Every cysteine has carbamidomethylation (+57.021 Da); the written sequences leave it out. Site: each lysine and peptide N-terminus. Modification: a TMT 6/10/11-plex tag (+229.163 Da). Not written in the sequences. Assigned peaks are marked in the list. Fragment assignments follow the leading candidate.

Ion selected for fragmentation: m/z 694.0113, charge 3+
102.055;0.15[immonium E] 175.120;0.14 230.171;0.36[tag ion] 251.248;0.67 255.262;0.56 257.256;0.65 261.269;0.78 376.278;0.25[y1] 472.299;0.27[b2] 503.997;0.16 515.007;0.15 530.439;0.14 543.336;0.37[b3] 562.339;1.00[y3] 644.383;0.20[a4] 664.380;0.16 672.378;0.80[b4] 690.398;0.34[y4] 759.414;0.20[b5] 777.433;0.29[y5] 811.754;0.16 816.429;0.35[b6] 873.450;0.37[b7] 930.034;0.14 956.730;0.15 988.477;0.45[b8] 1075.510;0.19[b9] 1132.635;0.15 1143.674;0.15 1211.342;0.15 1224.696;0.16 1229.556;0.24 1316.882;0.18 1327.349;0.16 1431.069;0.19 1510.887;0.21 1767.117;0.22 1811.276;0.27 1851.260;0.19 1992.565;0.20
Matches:
1. ELAESGGDSNNSQGEK (confidence 99%)
PTMs: only the fixed ones; Elemental formula: C78[13C]8H140N22[15N]2O35; Theoretical neutral mass: 2079.0122 Da; Precursor mass error: -0.1 ppm; Backbone bonds with an ion: 12 of 15; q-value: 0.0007; Measured neutral mass: 2079.012 Da; Stretches of unproven order: E1-L2, G14-E15

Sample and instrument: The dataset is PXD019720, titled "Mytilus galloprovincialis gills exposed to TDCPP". Organism of origin: Mytilus galloprovincialis. Sample details: run type: fraction series; material: gills; mixed conditions: control, solvent control (acetone) and TDCPP 10 µg/L at 7 and 28 days; extract: high pH reversed-phase peptide fraction; fraction: fraction 1. Enzymatic digestion was performed using trypsin. The peptides were measured on LTQ Orbitrap Elite.